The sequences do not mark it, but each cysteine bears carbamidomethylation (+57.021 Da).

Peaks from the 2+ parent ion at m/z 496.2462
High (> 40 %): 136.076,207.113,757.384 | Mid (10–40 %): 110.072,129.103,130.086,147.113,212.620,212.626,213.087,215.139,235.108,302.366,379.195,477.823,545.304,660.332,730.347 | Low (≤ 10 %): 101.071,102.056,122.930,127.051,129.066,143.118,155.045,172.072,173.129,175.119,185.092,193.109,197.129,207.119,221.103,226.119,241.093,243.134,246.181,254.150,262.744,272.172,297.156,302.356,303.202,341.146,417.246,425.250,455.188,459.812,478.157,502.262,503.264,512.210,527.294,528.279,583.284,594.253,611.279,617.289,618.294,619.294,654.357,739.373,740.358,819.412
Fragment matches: [(147.113, "y1 +K"), (246.181, "y2 +V"), (303.202, "y3 +G"), (417.246, "y4 +N"), (545.304, "y5 +Q"), (660.332, "y6 +D"), (757.384, "y7 +P"), (379.195, "y7(2+)"), (235.108, "b2 +AY"), (129.103, "y1-18"), (130.086, "y1-17"), (528.279, "y5-17"), (739.373, "y7-18"), (740.358, "y7-17"), (207.113, "a2"), (172.072, "int(NG)"), (185.092, "int(PD-28)"), (213.087, "int(PD)"), (341.146, "int(PDQ)"), (455.188, "int(PDQN)"), (512.210, "int(PDQNG)"), (611.279, "int(PDQNGV)"), (101.071, "imm Q"), (136.076, "imm Y")]
Assignment: AYPDQNGVK (near certain)
Modifications: none; Elemental formula: C43H66N12O15; Calculated monoisotopic mass: 990.4771 Da; Explained intensity: 69%; Bond coverage: 7 of 8; From protein: Enhanced entry protein EnhA (C3928_04245, A0A0C9NYS4); Stretches of unproven order: A1-Y2

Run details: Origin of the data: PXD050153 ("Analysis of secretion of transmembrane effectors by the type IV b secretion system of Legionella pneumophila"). Sample organism: Legionella pneumophila. Protein digestion was performed with trypsin. Instrument and fragmentation method: Q Exactive, HCD.